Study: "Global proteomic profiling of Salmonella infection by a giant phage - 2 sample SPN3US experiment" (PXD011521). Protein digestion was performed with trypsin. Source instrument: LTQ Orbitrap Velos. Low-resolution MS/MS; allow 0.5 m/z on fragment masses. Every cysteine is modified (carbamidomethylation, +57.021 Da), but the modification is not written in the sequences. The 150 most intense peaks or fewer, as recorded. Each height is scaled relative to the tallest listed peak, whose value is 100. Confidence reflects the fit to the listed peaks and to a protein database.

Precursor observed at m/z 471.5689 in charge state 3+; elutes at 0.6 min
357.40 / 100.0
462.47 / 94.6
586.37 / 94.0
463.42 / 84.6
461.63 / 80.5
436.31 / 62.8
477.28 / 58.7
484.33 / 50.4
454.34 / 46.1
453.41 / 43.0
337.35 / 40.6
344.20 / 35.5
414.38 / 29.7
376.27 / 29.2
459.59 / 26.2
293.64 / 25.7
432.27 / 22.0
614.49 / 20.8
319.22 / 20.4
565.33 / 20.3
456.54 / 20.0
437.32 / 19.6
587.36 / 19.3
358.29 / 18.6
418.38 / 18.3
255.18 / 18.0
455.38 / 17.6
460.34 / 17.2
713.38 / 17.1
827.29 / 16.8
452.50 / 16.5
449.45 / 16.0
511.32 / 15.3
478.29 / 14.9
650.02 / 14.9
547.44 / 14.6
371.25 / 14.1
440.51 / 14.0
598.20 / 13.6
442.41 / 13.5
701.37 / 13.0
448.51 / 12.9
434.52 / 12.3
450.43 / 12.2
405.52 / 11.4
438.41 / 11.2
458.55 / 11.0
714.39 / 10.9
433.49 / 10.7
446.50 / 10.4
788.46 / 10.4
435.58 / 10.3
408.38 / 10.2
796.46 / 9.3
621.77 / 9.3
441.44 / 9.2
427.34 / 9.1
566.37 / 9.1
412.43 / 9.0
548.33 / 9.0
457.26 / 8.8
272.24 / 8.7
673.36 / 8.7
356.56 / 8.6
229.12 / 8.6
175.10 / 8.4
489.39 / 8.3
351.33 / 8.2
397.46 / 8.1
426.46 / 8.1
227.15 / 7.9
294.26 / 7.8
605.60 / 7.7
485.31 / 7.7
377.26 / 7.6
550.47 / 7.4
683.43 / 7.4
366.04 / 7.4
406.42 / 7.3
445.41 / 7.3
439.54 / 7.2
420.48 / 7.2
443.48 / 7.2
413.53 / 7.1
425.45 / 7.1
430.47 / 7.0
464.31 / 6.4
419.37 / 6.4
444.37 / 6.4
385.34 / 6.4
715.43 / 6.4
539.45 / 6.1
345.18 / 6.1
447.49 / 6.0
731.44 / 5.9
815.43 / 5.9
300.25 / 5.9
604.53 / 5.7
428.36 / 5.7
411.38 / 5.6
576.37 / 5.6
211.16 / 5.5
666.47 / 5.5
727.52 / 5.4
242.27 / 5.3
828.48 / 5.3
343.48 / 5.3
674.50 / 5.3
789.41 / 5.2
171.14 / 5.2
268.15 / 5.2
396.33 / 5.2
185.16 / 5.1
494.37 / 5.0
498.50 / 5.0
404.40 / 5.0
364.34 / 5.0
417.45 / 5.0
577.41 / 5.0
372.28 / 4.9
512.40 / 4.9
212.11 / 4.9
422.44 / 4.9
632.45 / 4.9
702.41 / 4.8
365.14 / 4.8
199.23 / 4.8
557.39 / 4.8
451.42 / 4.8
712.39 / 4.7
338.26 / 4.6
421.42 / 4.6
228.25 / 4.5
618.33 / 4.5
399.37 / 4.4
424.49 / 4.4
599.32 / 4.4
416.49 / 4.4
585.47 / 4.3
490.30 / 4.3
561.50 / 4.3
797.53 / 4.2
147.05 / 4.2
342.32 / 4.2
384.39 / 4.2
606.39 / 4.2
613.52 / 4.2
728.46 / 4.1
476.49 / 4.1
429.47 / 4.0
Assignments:
y3 319.22
y4 418.38
y5 489.39
y6 586.37
y7 701.37
y7²⁺ 351.33
y8 815.43
y8²⁺ 408.38
y12²⁺ 621.77
b2 171.14
b3 300.25
b4 371.25
b5 484.33
b7 712.39
b8 827.29
b8²⁺ 414.38
a3 272.24
b4 isotope 372.28
y4 isotope 419.37
b5 isotope 485.31
y6 isotope 587.36
y7 isotope 702.41
b8 isotope 828.48
Interpretation: VAEAINNDPAVGDK (90%)
Monoisotopic mass: 1411.6943 Da | Intensity explained: 18% | Cleavages seen: 10 of 13 | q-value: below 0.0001 | Precursor neutral mass: 1411.685 Da